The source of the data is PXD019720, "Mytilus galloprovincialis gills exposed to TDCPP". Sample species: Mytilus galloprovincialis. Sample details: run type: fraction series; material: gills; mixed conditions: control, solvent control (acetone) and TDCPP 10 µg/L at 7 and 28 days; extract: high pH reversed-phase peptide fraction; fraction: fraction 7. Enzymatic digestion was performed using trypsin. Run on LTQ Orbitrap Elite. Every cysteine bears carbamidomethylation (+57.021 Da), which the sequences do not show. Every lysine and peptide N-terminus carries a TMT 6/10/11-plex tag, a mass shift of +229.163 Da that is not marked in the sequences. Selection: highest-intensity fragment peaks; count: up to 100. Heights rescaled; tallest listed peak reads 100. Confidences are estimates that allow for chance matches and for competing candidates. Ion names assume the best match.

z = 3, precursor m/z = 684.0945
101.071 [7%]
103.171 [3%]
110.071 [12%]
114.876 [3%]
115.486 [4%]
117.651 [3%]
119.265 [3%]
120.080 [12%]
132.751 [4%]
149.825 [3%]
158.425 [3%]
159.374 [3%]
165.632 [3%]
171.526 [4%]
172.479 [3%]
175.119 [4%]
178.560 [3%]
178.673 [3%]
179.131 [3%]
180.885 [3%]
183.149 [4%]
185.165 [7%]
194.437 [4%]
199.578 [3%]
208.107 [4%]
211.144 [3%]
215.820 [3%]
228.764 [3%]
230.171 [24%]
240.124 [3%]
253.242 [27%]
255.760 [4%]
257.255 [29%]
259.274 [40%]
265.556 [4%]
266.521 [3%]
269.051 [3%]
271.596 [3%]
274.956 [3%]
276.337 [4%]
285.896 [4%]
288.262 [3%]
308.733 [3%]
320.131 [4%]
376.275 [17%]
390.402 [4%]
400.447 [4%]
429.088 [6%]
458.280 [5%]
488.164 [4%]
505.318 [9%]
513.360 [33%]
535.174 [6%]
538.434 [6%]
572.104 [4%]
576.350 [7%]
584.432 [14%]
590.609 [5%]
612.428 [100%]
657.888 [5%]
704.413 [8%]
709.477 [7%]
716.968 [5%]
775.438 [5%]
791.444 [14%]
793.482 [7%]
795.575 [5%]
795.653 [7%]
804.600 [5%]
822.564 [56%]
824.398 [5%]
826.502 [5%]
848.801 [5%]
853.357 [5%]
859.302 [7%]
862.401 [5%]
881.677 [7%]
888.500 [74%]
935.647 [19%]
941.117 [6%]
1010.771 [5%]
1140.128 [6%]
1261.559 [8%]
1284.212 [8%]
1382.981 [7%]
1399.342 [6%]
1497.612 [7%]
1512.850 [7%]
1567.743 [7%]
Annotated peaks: 101.071 [imm(Q)], 183.149 [int. PI-CO], 211.144 [int. PI], 230.171 [whole tag], 376.275 [y1], 505.318 [y2], 513.360 [b3], 576.350 [y3], 584.432 [a4], 612.428 [b4], 704.413 [y4], 709.477 [b5], 791.444 [y5], 822.564 [b6], 888.500 [y6], 935.647 [b7]
Likeliest peptide: LLGVPIIVQPSQAEK
Posterior probability: 0.99
Mods: only the fixed ones
Elemental formula: C89[13C]8H166N20[15N]2O25
Mass error: +0.6 ppm
Explained intensity: 48%
Protein match: RNA-binding protein 39 (MGAL_10B015729, A0A8B6GHX5)
Location: 217-231
Observed mass: 2049.262 Da
Order not shown by the fragments: L1-G3, V8-Q9